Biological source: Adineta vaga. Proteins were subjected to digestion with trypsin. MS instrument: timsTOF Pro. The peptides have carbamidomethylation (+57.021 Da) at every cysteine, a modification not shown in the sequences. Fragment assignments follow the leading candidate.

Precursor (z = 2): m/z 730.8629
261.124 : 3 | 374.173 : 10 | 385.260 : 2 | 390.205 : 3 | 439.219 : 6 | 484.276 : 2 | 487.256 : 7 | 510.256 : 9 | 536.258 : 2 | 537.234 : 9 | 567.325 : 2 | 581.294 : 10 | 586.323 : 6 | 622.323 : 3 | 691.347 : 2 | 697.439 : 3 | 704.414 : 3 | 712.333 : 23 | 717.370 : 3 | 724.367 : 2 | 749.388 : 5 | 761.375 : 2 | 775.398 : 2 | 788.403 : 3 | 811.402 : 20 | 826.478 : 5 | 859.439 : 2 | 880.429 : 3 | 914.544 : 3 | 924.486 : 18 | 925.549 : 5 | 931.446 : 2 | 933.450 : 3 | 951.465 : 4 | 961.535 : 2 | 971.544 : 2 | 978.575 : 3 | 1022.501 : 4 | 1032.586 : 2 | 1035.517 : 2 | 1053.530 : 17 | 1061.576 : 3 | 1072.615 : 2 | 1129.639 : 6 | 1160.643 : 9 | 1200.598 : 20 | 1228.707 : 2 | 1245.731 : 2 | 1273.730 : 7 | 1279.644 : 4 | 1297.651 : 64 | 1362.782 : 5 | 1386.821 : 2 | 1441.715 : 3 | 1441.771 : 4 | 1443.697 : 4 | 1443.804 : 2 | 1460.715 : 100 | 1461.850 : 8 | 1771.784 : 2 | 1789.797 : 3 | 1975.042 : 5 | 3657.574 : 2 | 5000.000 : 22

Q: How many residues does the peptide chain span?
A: Peptide length = 12 residues.

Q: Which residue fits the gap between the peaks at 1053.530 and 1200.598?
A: Subtraction gives 147.068, which matches the residue mass of phenylalanine (F) (147.068).

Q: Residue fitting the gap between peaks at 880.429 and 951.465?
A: The interval measures 71.036 and matches alanine (A), residue mass 71.037.

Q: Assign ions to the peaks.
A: 439.22: y3 +YEK; 510.26: y4 +A; 581.29: y5 +A; 712.33: y6 +M; 811.40: y7 +V; 924.49: y8 +L; 1053.53: y9 +E; 1200.60: y10 +F; 1297.65: y11 +P; 261.12: b2 +YP; 537.23: b4 +FE; 749.39: b6 +LV; 880.43: b7 +M; 951.47: b8 +A; 1022.50: b9 +A; 1035.52: y9-H2O; 1279.64: y11-H2O; 933.45: b8-H2O; 1460.72: parent; 374.17: internal PFE; 390.21: internal FEL; 487.26: internal PFEL; 586.32: internal PFELV

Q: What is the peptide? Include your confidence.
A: YPFELVMAAYEK (confidence 99%)